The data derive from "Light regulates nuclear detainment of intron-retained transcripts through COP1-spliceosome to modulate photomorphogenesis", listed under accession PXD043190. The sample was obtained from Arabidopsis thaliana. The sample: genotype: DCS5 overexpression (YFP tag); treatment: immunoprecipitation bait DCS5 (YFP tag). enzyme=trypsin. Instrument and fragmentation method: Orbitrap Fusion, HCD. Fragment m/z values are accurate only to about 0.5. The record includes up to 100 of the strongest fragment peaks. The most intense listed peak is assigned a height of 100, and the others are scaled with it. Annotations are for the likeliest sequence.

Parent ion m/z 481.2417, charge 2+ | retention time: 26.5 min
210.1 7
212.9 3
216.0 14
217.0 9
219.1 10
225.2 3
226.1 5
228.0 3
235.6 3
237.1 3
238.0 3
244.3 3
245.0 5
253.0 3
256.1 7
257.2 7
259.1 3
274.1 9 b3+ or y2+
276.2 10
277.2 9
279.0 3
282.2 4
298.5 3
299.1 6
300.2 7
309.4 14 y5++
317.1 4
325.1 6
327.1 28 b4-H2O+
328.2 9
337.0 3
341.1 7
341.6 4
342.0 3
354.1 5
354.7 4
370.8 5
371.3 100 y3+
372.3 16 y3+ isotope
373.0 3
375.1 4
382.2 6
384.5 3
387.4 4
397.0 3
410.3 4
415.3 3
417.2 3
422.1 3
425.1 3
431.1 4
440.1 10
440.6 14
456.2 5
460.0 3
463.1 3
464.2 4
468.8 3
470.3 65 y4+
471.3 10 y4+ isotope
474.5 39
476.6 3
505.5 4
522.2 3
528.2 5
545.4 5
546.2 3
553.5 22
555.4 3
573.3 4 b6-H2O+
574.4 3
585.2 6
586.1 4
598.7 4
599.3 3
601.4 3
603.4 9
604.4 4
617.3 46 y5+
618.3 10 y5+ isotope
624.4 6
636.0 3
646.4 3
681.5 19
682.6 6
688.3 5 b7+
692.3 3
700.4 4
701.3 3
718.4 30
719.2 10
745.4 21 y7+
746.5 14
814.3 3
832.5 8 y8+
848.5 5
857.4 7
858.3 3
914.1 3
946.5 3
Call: ESGAM[Oxidation]VPVR, probability 99%
Modified residues: oxidation on M5 | Cleavages seen: 6 of 8 | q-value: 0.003 | Protein: S-adenosylmethionine synthase 4 (METK4, Q9LUT2) | Protein positions: 179-187 | Organism: Arabidopsis thaliana | Precursor neutral mass: 960.469 Da | Specificity: one end was not made by the enzyme | Residues the ladder does not order: G3-A4, V8-R9